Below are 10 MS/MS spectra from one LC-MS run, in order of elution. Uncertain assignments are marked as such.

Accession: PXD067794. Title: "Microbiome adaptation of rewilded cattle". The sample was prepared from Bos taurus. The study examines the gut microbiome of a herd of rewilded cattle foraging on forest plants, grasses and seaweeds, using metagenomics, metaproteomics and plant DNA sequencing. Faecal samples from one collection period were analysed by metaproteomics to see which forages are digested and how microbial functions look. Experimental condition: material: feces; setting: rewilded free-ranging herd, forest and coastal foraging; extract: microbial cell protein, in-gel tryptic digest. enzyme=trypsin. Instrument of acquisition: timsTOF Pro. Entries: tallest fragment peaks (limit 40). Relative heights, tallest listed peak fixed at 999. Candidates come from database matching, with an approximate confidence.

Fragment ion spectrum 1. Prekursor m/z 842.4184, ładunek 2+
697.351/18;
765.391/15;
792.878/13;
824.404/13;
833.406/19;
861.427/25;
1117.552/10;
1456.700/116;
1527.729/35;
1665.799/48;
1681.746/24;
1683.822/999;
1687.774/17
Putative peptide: VGAPGGQGQAPSGM[+15.9949]GALGR
Conf.: 90%
Peak labels: [(861.427, "y9"), (1117.552, "y12"), (1456.700, "y16"), (1527.729, "y17"), (792.878, "y18^2+"), (833.406, "precursor-H2O^2+"), (1683.822, "precursor")]

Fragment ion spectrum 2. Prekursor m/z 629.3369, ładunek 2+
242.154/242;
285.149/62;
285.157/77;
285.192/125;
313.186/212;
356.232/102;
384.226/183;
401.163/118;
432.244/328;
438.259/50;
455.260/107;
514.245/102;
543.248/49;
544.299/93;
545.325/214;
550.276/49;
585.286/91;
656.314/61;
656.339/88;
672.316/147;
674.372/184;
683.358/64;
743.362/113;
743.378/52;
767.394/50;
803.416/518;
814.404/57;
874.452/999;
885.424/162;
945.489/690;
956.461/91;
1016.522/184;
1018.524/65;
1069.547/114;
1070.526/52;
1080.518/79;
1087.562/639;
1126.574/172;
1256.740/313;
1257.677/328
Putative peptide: QLAAEEERRR
Conf.: 85%
Peak labels: [(874.452, "y6"), (945.489, "y7"), (1016.522, "y8"), (242.154, "b2"), (313.186, "b3"), (384.226, "b4"), (285.192, "a3"), (356.232, "a4"), (1257.677, "precursor")]

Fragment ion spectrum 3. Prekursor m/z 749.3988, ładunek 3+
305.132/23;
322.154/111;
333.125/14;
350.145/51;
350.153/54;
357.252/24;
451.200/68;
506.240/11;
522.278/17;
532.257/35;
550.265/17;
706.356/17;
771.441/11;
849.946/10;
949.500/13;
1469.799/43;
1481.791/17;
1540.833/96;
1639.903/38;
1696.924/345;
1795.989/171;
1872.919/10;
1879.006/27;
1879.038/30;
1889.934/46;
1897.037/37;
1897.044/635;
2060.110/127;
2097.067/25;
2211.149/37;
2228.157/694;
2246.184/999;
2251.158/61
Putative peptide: WYTVGVAGNAIKKEEQDPLK
Conf.: 90%
Peak labels: [(357.252, "y3"), (1469.799, "y13"), (1540.833, "y14"), (1639.903, "y15"), (1696.924, "y16"), (1795.989, "y17"), (1897.037, "y18"), (2060.110, "y19"), (350.153, "b2"), (451.200, "b3"), (550.265, "b4"), (706.356, "b6"), (1889.934, "b17"), (1879.038, "y18-H2O"), (532.257, "b4-H2O"), (1872.919, "b17-NH3"), (322.154, "a2"), (2246.184, "precursor")]

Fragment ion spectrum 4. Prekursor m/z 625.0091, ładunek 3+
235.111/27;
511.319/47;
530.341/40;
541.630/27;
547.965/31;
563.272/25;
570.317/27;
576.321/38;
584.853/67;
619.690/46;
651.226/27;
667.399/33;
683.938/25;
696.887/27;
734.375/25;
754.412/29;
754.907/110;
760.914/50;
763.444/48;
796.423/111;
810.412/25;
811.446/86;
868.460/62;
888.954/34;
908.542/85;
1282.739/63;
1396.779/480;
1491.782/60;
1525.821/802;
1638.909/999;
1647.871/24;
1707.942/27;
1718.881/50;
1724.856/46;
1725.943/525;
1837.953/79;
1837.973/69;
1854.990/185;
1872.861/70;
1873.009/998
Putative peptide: FSLENNFLLQHNIRK
Conf.: 99%
Peak labels: [(530.341, "y4"), (667.399, "y5"), (908.542, "y7"), (511.319, "y8^2+"), (584.853, "y9^2+"), (1282.739, "y10"), (1396.779, "y11"), (1525.821, "y12"), (1638.909, "y13"), (1725.943, "y14"), (235.111, "b2"), (754.412, "y12-H2O^2+"), (754.907, "y12-NH3^2+"), (811.446, "y13-NH3^2+"), (1707.942, "y14-H2O"), (1873.009, "precursor")]

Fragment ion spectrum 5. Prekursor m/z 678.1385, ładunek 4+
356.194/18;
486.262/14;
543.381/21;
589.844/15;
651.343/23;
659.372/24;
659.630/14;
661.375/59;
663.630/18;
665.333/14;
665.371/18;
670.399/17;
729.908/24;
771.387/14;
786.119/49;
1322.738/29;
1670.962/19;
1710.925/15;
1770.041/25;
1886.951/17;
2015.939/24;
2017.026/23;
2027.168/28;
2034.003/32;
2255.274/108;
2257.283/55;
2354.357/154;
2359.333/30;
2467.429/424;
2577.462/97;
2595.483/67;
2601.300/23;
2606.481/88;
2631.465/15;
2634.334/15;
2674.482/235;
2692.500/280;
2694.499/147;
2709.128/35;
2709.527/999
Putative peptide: NQLVEVEKVVLHPDHSKVDIGLIK
Conf.: 90%
Peak labels: [(543.381, "y5"), (661.375, "y12^2+"), (729.908, "y13^2+"), (1670.962, "y15"), (1770.041, "y16"), (2027.168, "y18"), (2255.274, "y20"), (2354.357, "y21"), (2467.429, "y22"), (2595.483, "y23"), (356.194, "b3"), (2577.462, "y23-H2O"), (665.371, "b6-H2O"), (2709.527, "precursor")]

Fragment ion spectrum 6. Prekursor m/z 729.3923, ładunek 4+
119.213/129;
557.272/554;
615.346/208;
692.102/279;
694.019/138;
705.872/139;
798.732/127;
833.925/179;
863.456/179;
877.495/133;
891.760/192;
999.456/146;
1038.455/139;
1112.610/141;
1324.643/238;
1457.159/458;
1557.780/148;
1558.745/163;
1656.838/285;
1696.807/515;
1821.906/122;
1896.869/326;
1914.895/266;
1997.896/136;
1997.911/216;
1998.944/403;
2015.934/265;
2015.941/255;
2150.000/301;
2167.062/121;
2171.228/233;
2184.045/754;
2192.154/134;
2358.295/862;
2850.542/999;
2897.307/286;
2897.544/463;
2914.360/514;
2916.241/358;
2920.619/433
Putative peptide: AVDRDVREGADLLM[+15.9949]VKPGTPYLDIVR
Conf.: 60%
Peak labels: [(2358.295, "y21"), (557.272, "b5"), (705.872, "b13^2+"), (1557.780, "b14"), (1656.838, "b15"), (1112.610, "y10-H2O")]

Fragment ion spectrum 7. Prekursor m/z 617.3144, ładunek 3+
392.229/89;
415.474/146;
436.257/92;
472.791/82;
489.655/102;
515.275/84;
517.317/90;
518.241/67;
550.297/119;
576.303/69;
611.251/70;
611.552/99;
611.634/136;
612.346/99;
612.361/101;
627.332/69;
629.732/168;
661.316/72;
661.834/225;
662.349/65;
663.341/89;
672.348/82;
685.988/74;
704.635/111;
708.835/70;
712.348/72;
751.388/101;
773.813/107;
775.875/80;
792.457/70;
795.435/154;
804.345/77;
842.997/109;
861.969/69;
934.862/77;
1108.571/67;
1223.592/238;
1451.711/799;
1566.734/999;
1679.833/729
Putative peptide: GLIDEVDQDFTSRINK
Conf.: 90%
Peak labels: [(1108.571, "y9"), (1223.592, "y10"), (661.834, "y11^2+"), (1451.711, "y12"), (1566.734, "y13"), (1679.833, "y14"), (627.332, "b6"), (611.634, "precursor-NH3^3+")]

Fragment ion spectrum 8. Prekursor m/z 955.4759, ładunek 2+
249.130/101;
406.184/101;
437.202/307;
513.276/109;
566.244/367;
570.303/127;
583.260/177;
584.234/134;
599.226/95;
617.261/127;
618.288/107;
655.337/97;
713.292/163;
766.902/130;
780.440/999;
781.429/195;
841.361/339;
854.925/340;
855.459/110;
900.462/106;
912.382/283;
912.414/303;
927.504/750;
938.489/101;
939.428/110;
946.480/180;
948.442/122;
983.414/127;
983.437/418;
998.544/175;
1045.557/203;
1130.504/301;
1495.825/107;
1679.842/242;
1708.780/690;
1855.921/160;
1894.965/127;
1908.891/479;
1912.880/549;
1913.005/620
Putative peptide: [-17.0265]-QLETEEQAAFPLGGPSPR
Conf.: 90%
Peak labels: [(513.276, "y5"), (570.303, "y6"), (780.440, "y8"), (927.504, "y9"), (998.544, "y10"), (713.292, "b6"), (841.361, "b7"), (912.382, "b8"), (983.437, "b9"), (1130.504, "b10"), (655.337, "y13-NH3^2+"), (437.202, "b4-H2O"), (566.244, "b5-H2O"), (946.480, "precursor-H2O^2+")]

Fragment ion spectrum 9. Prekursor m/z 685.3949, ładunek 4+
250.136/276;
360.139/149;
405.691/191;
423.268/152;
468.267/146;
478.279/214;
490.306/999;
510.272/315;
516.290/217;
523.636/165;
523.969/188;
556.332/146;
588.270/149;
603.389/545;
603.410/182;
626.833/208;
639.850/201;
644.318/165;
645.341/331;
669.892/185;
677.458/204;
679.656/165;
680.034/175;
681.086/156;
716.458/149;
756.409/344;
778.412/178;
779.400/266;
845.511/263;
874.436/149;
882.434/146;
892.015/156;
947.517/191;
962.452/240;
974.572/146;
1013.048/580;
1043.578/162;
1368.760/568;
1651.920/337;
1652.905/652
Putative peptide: GILVPEKLKEFM[+15.9949]PPGLQELIPFVK
Conf.: 60%
Peak labels: [(490.306, "y4"), (603.389, "y5"), (716.458, "y6"), (845.511, "y7"), (423.268, "y7^2+"), (1652.905, "b15"), (947.517, "b17^2+"), (478.279, "y8-H2O^2+")]

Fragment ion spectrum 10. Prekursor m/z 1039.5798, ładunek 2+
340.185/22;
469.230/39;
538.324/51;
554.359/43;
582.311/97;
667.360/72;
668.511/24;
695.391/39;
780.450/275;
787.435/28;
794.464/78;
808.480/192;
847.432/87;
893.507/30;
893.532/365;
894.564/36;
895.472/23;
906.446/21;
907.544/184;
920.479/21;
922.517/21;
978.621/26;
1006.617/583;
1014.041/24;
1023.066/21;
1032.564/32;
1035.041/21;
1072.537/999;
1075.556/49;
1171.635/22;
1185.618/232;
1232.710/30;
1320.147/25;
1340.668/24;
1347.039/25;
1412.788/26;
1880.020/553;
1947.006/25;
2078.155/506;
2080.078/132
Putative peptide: VVPELELLLPQPFADEIR
Conf.: 90%
Peak labels: [(847.432, "y7"), (1072.537, "y9"), (1185.618, "y10"), (1880.020, "y16"), (538.324, "b5"), (667.360, "b6"), (780.450, "b7"), (893.532, "b8"), (1006.617, "b9"), (978.621, "a9"), (2078.155, "precursor"), (340.185, "internal PEL"), (469.230, "internal PELE"), (582.311, "internal PELEL")]